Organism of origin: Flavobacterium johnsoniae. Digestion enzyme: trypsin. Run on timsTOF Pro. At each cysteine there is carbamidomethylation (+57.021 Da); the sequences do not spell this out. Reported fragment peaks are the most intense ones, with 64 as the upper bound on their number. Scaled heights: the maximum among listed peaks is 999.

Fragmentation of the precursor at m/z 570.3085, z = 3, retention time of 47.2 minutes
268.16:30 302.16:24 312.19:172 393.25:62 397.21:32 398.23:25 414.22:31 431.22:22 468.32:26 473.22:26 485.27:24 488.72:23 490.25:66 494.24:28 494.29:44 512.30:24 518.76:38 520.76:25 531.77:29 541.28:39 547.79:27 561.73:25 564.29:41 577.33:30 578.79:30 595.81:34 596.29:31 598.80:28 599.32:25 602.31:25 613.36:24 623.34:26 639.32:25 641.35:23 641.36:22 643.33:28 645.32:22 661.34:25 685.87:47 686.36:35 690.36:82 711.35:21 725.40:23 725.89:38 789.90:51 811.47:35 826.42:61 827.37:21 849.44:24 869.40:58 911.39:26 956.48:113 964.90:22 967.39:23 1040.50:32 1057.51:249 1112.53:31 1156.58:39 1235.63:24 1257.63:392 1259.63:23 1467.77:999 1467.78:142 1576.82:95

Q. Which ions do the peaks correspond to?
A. 690.36 (y6); 414.22 (y7^2 +H); 956.48 (y8 +E); 1057.51 (y9 +T); 1156.58 (y10 +V); 578.79 (y10^2); 1257.63 (y11 +T); 1467.77 (y13 +PI); 789.90 (y14-NH3^2); 312.19 (int PIT); 431.22 (int TVTE); 473.22 (int ETLE); 512.30 (int PITVT); 641.35 (int PITVTE)

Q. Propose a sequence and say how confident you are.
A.
1. LQPITVTEHAETLEK, probability 0.99

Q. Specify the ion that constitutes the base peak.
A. Peak m/z 1467.77 -> y13: the last 13 residues (PITVTEHAETLEK), charge 1+.

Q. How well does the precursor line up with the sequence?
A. The theoretical value, m/z 570.3087, yields a relative error of -0.4 ppm.

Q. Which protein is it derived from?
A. Ribosomal subunit interface protein (SAMN05444388_101605, A0A1M5GXE8), residues 67 to 81; the same sequence is also encoded elsewhere (other genes: 1).

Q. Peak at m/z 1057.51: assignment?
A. mz=1057.51; ion=y9; description=the last 9 residues (TEHAETLEK), charge 1+